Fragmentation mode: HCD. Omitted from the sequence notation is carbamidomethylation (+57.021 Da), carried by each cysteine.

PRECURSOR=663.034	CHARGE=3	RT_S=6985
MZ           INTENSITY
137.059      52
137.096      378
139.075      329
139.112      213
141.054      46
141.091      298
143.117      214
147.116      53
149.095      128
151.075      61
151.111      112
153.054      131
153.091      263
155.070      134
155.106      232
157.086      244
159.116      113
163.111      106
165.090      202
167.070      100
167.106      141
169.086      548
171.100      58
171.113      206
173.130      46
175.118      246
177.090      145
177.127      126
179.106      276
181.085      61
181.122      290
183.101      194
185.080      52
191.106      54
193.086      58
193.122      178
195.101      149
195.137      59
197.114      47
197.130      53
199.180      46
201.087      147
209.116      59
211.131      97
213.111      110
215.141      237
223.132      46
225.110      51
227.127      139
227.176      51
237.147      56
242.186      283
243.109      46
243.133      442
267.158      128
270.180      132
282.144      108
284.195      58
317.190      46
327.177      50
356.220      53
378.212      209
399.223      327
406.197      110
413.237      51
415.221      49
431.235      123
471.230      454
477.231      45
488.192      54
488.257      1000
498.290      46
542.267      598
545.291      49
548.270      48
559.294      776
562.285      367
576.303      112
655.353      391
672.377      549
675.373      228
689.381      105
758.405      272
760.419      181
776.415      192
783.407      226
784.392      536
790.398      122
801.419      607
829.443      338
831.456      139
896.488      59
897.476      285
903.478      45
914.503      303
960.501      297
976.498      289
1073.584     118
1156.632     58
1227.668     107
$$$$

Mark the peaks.
y1: 175.118
y3: 317.190
y4: 431.235
y5: 488.257
y6: 559.294
y7: 672.377
y8: 801.419
y9: 914.503
y11: 1156.632
y12: 1227.668
b2: 171.113
b3: 284.195
b4: 413.237
b5: 576.303
b6: 689.381
b7: 760.419
b8: 831.456
b9: 960.501
b10: 1073.584
y5-NH3: 471.230
y6-NH3: 542.267
y7-NH3: 655.353
y8-H2O: 783.407
y8-NH3: 784.392
y9-H2O: 896.488
y9-NH3: 897.476
a2: 143.117
IL-CO internal: 199.180
AE internal: 201.087
IE-CO internal: 215.141
IL internal: 227.176
AGN internal: 243.109
IE internal: 243.133
EIL internal: 356.220
IEY internal: 406.197
EYLA internal: 477.231

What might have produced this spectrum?
1. AVIEYLAAEILELAGNAAR [0.99]